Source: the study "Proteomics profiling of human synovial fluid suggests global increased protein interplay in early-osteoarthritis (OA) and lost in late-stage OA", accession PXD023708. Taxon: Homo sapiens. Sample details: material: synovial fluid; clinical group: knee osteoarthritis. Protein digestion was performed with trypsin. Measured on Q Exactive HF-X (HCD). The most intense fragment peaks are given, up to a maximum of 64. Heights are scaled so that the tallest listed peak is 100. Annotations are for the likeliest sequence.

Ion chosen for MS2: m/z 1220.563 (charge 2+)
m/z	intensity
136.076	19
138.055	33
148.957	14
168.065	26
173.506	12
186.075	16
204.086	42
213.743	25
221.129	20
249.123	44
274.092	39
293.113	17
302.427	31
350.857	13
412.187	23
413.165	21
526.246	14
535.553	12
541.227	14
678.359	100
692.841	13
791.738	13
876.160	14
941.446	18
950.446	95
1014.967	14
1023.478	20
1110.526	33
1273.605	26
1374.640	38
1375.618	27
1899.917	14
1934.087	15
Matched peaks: immonium Y at 136.076, a2 at 221.129, b2 at 249.123, internal YE at 293.113, b3 at 412.187, internal EPGE at 413.165, internal PGEEI at 526.246, b4 at 541.227, y6 at 678.359, y16-H2O^2 at 941.446, y16^2 at 950.446, y17^2 at 1014.967, y9 at 1110.526, y10 at 1273.605, y11 at 1374.640, y16 at 1899.917
Match: TFYEPGEEITYSC(cam)K(cam)PGYVSR
Estimated confidence: 0.40
Next best: none of these (prob. 0.60)